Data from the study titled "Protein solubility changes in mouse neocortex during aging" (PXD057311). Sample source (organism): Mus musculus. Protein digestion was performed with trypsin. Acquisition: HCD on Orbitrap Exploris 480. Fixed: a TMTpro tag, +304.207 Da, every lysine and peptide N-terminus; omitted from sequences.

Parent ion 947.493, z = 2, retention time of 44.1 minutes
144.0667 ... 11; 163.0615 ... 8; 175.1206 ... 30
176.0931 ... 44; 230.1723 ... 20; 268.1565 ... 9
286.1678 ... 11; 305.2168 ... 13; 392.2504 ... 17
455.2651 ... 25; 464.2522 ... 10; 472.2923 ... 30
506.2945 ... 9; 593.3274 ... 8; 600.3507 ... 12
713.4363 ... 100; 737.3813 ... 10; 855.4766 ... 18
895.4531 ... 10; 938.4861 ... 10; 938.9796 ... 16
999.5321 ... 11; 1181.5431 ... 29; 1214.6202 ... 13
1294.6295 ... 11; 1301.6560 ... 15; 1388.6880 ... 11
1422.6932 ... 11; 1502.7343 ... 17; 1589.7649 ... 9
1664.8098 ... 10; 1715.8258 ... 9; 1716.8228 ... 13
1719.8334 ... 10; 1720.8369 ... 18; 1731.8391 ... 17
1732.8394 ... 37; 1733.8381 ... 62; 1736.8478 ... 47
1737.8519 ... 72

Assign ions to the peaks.
175.1206 -> y1 | 305.2168 -> intact tag | 392.2504 -> b1 | 455.2651 -> y4-NH3 | 472.2923 -> y4 | 506.2945 -> b2 | 593.3274 -> b3 | 600.3507 -> y5 | 713.4363 -> y6 | 737.3813 -> b5 | 895.4531 -> b7 | 938.4861 -> parent-H2O++ | 938.9796 -> parent-NH3++ | 999.5321 -> y10 | 1181.5431 -> b11 | 1214.6202 -> y13 | 1294.6295 -> b12 | 1301.6560 -> y14 | 1388.6880 -> y15 | 1422.6932 -> b13 | 1502.7343 -> y16

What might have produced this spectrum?
1. SNSSGGTGGGDLQPSLR, 99%

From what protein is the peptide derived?
Ankyrin repeat domain 50 (Ankrd50, F7BE84), residues 1098 to 1114.

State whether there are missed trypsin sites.
No, none.